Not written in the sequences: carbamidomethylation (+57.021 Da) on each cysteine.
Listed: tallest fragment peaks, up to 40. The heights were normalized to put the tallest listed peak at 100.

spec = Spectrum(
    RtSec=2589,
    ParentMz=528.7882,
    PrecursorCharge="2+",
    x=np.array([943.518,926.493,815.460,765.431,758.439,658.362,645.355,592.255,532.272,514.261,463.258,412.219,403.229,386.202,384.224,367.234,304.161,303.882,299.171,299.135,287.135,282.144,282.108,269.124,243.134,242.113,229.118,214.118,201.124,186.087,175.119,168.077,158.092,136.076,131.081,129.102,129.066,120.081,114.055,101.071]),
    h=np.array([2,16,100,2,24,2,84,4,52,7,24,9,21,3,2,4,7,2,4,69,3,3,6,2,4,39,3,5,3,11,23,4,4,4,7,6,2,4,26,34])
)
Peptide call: [+42.0106]-AQGLIEVER - secure
Modifications: acetylation on the N-terminus
Molecular formula: C45H77N13O16
Precursor mass error: +0.7 ppm
Share of listed intensity explained: 93%
Bond coverage: 8 of 8
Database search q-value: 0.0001
Source protein: Thiamine-triphosphatase (THTPA, Q9BU02)
Observed mass: 1055.562 Da
Residues whose order the peaks leave open: none
Annotated peaks: [(175.119, "y1"), (304.161, "y2"), (403.229, "y3"), (532.272, "y4"), (645.355, "y5"), (758.439, "y6"), (815.460, "y7"), (943.518, "y8"), (114.055, "b1"), (242.113, "b2"), (299.135, "b3"), (412.219, "b4"), (158.092, "y1-NH3"), (287.135, "y2-NH3"), (386.202, "y3-NH3"), (514.261, "y4-H2O"), (926.493, "y8-NH3"), (463.258, "y8-H2O++"), (282.108, "b3-NH3"), (214.118, "a2"), (384.224, "a4"), (186.087, "int(QG)"), (201.124, "int(EV-CO)"), (229.118, "int(EV)"), (243.134, "int(IE)"), (299.171, "int(QGL)"), (101.071, "immonium Q")]

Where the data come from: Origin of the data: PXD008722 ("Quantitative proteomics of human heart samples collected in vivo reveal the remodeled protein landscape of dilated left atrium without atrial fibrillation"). Sample species: Homo sapiens. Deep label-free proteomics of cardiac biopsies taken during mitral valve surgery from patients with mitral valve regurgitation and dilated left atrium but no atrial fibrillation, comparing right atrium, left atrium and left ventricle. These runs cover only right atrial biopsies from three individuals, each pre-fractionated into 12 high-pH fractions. Sample details: material: right atrium biopsy; clinical group: mitral valve regurgitation; fraction: 8. Digestion protease: trypsin. Spectra were acquired by HCD fragmentation; the instrument was Q Exactive.